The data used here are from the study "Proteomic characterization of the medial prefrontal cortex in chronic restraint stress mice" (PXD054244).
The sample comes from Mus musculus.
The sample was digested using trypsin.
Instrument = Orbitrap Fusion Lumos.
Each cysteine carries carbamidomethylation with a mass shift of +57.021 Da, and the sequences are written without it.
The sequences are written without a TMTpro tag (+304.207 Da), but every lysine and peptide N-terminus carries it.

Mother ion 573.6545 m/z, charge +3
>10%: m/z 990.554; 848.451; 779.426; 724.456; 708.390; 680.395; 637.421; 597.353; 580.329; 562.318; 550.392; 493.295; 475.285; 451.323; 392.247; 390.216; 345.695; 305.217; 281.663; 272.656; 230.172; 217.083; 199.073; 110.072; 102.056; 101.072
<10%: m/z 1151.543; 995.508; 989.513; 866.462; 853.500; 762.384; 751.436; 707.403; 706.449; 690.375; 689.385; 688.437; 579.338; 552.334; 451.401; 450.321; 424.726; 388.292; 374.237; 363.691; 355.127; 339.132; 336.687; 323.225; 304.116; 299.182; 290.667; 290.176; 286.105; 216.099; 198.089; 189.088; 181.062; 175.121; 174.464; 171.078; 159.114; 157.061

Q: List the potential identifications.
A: STSQASESSVK
Estimated probability: 99%

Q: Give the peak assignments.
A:
  451.32 y1
  708.39 b4
  580.33 b3
  493.30 b2
  550.39 y2
  562.32 b3-18
  779.43 b5
  101.07 imm Q
  724.46 y4
  637.42 y3
  392.25 b1
  102.06 imm E
  217.08 int SE
  199.07 int SE-18
  305.22 cleaved tag
  848.45 b6-18
  680.40 a4
  475.29 b2-18
  286.11 int SES-18
  866.46 b6
  198.09 int SQ-18
  690.38 b4-18
  189.09 int TS
  552.33 a3
  853.50 y5
  304.12 int SES
  216.10 int SQ
  706.45 y4-18
  751.44 a5
  171.08 int TS-18
  995.51 b7

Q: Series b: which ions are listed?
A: b1, b2, b3, b4, b5, b6 and b7.

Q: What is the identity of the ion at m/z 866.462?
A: The identity of the m/z 866.462 peak is b6: the first 6 residues (STSQAS), charge 1+.